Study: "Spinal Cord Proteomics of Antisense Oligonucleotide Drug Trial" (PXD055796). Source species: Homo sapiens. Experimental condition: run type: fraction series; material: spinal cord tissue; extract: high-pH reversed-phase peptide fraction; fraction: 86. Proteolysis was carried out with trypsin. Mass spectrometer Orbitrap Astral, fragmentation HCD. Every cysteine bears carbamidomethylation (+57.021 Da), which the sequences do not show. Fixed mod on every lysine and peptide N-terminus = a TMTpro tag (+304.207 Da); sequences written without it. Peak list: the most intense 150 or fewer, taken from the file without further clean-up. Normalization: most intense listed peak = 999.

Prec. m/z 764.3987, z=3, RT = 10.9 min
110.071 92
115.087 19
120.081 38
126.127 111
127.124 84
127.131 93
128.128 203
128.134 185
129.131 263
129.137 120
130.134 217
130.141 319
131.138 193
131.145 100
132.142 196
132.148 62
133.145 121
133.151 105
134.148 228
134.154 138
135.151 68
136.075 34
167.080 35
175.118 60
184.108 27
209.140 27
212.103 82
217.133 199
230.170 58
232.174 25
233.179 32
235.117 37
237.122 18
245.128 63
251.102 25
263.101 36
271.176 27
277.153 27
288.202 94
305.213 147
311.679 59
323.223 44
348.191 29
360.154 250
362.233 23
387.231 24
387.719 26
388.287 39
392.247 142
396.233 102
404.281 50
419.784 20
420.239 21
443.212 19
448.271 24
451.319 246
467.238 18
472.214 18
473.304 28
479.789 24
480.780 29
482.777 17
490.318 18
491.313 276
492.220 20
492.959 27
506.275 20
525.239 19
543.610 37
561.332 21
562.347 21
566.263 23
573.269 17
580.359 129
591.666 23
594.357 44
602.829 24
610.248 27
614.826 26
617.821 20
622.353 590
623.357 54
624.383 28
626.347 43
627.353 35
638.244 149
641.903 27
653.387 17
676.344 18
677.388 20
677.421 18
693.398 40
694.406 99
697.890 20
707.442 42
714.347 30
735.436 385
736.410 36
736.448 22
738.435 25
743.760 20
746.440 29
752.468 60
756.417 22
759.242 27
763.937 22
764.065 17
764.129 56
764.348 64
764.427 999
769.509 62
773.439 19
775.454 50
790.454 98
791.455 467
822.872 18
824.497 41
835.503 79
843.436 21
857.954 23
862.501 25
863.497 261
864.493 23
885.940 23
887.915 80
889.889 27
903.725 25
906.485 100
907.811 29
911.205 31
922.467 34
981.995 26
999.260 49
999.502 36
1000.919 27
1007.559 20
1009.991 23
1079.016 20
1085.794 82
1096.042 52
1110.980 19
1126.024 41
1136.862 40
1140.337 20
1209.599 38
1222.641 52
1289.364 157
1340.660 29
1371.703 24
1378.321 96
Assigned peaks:
y1 +K	451.319
y2 +E	580.359
y3 +N	694.406
y4 +P	791.455
y4^2	396.233
y5 +D	906.485
b1 +S	392.247
b2 +V	491.313
b3 +M	622.353
b4 +L	735.436
b5 +Q	863.497
b8 +PFD	1222.641
y2-H2O	562.347
y4-H2O	773.439
y4-H2O^2	387.231
y4-NH3^2	387.719
b2-H2O	473.304
a3	594.357
a4	707.442
a5	835.503
int PN-CO	184.108
int PN	212.103
int PF-CO	217.133
int PF	245.128
int FD	263.101
int PFD	360.154
int PFDYD	638.244
imm. F	120.081
imm. Y	136.075
cleaved tag	305.213
tag reporter	126.127
tag reporter	127.124
tag reporter	127.131
tag reporter	128.128
tag reporter	128.134
tag reporter	129.131
tag reporter	129.137
tag reporter	130.134
tag reporter	130.141
tag reporter	131.138
tag reporter	131.145
tag reporter	132.142
tag reporter	132.148
tag reporter	133.145
tag reporter	133.151
tag reporter	134.148
tag reporter	134.154
tag reporter	135.151
b3 13C	623.357
b5 13C	864.493
First choice: SVMLQPFDYDPNEK
Chance of being right: 99%
Cleavages seen: 11 of 13
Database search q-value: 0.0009
Precursor neutral mass: 2290.174 Da
Specificity: one end was not made by the enzyme